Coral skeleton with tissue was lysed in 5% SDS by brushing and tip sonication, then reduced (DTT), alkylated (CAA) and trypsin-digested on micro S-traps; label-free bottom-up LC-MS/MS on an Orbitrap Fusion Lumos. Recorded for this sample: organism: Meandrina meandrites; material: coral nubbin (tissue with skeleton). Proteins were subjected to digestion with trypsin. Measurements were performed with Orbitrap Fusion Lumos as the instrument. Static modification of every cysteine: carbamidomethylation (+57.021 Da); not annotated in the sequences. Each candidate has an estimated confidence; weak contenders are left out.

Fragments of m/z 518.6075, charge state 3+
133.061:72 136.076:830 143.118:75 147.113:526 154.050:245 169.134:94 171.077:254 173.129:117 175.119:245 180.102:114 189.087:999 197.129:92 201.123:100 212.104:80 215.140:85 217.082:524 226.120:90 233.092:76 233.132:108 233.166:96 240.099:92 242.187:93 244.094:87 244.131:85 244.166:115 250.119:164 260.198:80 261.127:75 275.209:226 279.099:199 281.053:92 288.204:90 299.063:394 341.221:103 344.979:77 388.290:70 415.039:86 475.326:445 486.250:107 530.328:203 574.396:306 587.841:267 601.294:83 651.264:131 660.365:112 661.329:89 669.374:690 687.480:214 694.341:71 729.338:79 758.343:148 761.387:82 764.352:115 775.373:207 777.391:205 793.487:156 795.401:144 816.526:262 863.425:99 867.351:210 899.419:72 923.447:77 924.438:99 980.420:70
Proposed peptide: SEYDDKEIVSLKK
Confidence: near certain, 99%
Mods: none | Precursor mass error: +1.4 ppm | Share of listed intensity explained: 56% | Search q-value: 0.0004 | Residues the ladder does not order: S1-E2, D5-K6
Peak identities:
133.061 72 unassigned
136.076 830 immonium Y
143.118 75 unassigned
147.113 526 y1
154.050 245 unassigned
169.134 94 unassigned
171.077 254 unassigned
173.129 117 internal-SL-CO
175.119 245 unassigned
180.102 114 unassigned
189.087 999 a2
197.129 92 unassigned
201.123 100 internal-SL
212.104 80 unassigned
215.140 85 unassigned
217.082 524 b2
226.120 90 unassigned
233.092 76 unassigned
233.132 108 unassigned
233.166 96 unassigned
240.099 92 unassigned
242.187 93 internal-LK
244.094 87 unassigned
244.131 85 internal-DK
244.166 115 unassigned
250.119 164 unassigned
260.198 80 unassigned
261.127 75 unassigned
275.209 226 y2
279.099 199 internal-YD
281.053 92 unassigned
288.204 90 unassigned
299.063 394 unassigned
341.221 103 unassigned
344.979 77 unassigned
388.290 70 y3
415.039 86 unassigned
475.326 445 y4
486.250 107 unassigned
530.328 203 y9++
574.396 306 y5
587.841 267 y10++
601.294 83 unassigned
651.264 131 unassigned
660.365 112 y11-H2O++
661.329 89 unassigned
669.374 690 y11++
687.480 214 y6
694.341 71 unassigned
729.338 79 unassigned
758.343 148 unassigned
761.387 82 unassigned
764.352 115 unassigned
775.373 207 unassigned
777.391 205 unassigned
793.487 156 unassigned
795.401 144 unassigned
816.526 262 y7
863.425 99 unassigned
867.351 210 b7
899.419 72 unassigned
923.447 77 unassigned
924.438 99 unassigned
980.420 70 b8